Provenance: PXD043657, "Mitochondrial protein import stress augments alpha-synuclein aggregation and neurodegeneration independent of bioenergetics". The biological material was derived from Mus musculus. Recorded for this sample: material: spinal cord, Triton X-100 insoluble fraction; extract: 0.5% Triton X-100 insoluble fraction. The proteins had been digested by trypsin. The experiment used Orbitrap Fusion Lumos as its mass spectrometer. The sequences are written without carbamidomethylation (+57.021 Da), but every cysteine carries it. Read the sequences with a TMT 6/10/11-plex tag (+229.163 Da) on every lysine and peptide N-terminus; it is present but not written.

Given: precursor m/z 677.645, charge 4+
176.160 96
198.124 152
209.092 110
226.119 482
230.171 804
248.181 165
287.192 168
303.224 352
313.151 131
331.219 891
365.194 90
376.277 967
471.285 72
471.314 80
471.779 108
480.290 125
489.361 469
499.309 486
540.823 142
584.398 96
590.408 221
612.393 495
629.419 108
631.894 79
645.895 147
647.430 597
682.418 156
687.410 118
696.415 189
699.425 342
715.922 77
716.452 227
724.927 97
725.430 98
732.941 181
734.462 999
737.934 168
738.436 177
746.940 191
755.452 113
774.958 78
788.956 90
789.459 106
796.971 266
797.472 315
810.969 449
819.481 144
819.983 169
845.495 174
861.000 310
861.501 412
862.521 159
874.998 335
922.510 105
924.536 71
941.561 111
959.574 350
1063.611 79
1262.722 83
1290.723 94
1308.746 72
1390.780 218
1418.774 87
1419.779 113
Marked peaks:
y1 376.28
y2 489.36
y3 590.41
y4 647.43
y5 734.46
y6 862.52
y7 959.57
y7^2 480.29
b1 331.22
b3 499.31
b4 612.39
b5 699.43
b7 924.54
b8^2 540.82
b10^2 645.90
b11^2 696.42
b12^2 746.94
b13^2 810.97
b14^2 875.00
y3-NH3^2 287.19
y4-H2O 629.42
y5-H2O 716.45
y6-NH3 845.50
y7-H2O 941.56
y7-H2O^2 471.29
y7-NH3^2 471.78
b8-NH3 1063.61
b11-H2O^2 687.41
b12-H2O^2 737.93
a1 303.22
a3 471.31
a4 584.40
int. PQ-CO 198.12
int. PQ 226.12
int. SPQ 313.15
cleaved tag 230.17
b12-H2O^2+i 738.44
Top hit: TPALSPQRPLTTQQPQSGTLK (99%)
Elemental formula: C113[13C]8H205N31[15N]2O36 | Matched intensity: 74% | Cleavages seen: 17 of 20 | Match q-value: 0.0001 | Protein: Synapsin-2 (Syn2, Q64332) | Protein positions: 422-442 | Measured neutral mass: 2706.551 Da